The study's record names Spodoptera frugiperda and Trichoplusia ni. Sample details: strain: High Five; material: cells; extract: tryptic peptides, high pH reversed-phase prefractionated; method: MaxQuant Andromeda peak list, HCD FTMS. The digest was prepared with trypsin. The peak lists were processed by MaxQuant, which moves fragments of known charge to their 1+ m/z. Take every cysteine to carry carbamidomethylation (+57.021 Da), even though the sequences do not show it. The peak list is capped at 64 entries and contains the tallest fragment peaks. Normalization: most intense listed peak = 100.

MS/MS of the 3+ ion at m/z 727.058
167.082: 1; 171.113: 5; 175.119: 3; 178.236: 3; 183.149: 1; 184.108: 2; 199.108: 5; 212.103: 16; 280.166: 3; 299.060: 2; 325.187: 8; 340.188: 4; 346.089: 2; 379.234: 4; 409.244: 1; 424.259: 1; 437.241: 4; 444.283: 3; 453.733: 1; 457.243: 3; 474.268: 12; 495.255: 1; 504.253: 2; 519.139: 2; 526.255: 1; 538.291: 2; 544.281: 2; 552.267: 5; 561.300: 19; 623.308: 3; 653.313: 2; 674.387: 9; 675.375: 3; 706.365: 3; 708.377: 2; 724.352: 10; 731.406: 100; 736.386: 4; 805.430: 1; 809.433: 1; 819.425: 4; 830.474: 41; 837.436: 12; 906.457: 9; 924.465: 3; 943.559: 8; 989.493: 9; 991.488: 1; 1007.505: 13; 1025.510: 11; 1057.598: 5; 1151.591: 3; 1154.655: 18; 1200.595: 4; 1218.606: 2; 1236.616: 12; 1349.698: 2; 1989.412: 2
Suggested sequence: TPPLEDALSTPNLVGLSPTTR
Assignment confidence: almost certain, 99%
Modified residues: none | Theoretical neutral mass: 2178.1532 Da | Share of listed intensity explained: 86% | Bonds covered: 16 of 20 | Organism: Trichoplusia ni | Measured neutral mass: 2178.152 Da
Identified fragments:
171.113  a_2
175.119  y_1
184.108  internal PN-CO
199.108  b_2
212.103  internal PN
325.187  internal PNL
340.188  internal PLE
409.244  b_4
424.259  internal PNLV
437.241  internal PPLE
457.243  y_4-NH3
474.268  y_4
526.255  internal PLEDA
538.291  b_5
552.267  internal PPLED
561.300  y_5
623.308  internal PPLEDA
653.313  b_6
674.387  y_6
724.352  b_7
731.406  y_7
819.425  b_8-H2O
830.474  y_8
837.436  b_8
906.457  b_9-H2O
924.465  b_9
943.559  y_9
1007.505  b_10-H2O
1025.510  b_10
1057.598  y_10
1154.655  y_11
1218.606  b_12-H2O
1236.616  b_12
1349.698  b_13